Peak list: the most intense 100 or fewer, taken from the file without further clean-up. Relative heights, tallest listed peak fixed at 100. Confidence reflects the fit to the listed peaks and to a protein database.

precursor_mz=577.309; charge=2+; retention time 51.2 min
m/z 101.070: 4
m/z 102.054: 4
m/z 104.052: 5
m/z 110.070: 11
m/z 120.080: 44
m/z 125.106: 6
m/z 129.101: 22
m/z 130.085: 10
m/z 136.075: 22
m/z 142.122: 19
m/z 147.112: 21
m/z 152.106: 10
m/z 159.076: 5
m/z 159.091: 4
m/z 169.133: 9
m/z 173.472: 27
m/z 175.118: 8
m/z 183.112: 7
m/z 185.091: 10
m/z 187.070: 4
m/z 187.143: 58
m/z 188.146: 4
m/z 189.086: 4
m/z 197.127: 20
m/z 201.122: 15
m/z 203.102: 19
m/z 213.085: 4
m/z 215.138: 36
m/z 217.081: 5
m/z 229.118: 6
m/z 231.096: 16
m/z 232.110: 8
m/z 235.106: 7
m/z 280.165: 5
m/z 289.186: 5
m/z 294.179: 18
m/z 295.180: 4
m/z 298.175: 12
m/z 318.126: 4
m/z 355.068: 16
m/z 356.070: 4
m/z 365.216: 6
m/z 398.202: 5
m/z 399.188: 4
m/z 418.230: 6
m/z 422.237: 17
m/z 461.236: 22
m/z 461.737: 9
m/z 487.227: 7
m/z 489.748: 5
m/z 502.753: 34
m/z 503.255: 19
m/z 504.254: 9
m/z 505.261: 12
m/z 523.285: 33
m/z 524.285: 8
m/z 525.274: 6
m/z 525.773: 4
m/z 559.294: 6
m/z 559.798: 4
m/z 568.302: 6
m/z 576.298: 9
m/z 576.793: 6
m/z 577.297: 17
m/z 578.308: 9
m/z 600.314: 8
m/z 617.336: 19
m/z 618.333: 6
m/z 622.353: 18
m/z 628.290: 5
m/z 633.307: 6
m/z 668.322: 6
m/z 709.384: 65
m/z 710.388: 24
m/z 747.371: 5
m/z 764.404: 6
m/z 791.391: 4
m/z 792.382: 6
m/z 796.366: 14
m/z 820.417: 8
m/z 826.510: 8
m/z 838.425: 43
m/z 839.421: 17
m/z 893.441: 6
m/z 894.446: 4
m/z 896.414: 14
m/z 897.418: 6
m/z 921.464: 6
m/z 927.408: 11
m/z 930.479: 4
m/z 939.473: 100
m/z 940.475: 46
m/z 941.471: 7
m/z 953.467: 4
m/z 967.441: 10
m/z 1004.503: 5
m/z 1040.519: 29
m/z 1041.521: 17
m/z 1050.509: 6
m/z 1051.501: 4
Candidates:
- LTTESVTGAFK (confident)
PTMs: none | Elemental formula: C51H84N12O18 | Theoretical neutral mass: 1152.6027 Da | Species: Labeo rohita | Precursor neutral mass: 1152.603 Da | Order not fixed by the main ion series: none
Peaks accounted for:
102.05 immonium E
120.08 immonium F
129.10 y1-18
130.09 y1-17
147.11 y1
159.08 int TG
183.11 int VT-18
185.09 int TT-18
187.14 a2
188.15 a2+i
189.09 int ES-28
197.13 b2-18
201.12 int VT
203.10 int TT
213.09 int TE-18
215.14 b2
217.08 int ES
231.10 int TE
294.18 y2
295.18 y2+i
298.18 b3-18
318.13 int TES
365.22 y3
422.24 y4
461.24 y9-18^2
461.74 y9-18^2+i
523.29 y5
524.29 y5+i
568.30 prec-18^2
622.35 y6
709.38 y7
710.39 y7+i
820.42 y8-18
838.43 y8
839.42 y8+i
921.46 y9-18
939.47 y9
940.48 y9+i
941.47 y9+2i
1040.52 y10
1041.52 y10+i

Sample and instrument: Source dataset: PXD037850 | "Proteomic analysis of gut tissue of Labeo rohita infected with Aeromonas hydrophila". Sample from Labeo rohita. Digestion of the proteins employed trypsin. Setup: Orbitrap Fusion, HCD.